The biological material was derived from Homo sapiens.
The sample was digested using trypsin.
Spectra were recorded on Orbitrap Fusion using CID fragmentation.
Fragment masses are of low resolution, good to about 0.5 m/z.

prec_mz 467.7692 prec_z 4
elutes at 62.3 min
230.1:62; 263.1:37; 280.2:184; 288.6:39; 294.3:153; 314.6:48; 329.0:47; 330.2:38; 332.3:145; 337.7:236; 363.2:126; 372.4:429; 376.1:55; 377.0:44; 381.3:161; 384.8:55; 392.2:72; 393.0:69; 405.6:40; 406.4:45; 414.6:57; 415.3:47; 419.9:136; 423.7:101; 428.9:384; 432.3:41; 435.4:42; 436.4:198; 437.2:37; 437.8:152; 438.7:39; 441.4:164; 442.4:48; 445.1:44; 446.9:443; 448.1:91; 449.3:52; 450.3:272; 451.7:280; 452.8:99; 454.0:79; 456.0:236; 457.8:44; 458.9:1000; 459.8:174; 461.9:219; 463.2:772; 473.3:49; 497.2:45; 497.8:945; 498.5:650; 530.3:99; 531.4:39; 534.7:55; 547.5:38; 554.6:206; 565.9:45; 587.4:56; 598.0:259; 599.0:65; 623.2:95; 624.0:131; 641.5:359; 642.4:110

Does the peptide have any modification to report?
Yes: a TMT 6/10/11-plex tag on the N-terminus and a TMT 6/10/11-plex tag on K13.

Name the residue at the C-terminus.
K, lysine.

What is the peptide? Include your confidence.
* [TMT6plex]-GYHSSLPNPRPGK[TMT6plex]: 99%

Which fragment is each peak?
294.3 [b3²⁺], 337.7 [b4²⁺], 381.3 [b5²⁺], 428.9 [b6-H2O²⁺], 437.8 [b6²⁺], 446.9 [b10³⁺], 450.3 [b2], 463.2 [precursor-H2O⁴⁺], 497.8 [y7²⁺], 530.3 [y3], 531.4 [y3 13C], 554.6 [y8²⁺], 587.4 [b3], 598.0 [y9²⁺], 641.5 [y10²⁺]

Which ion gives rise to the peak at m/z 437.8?
At m/z 437.8 the ion is b6²⁺, which denotes the first 6 residues (GYHSSL), charge 2+.

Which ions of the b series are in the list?
b2, b3, b4, b5, b6 and b10.

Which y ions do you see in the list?
y3, y7, y8, y9 and y10.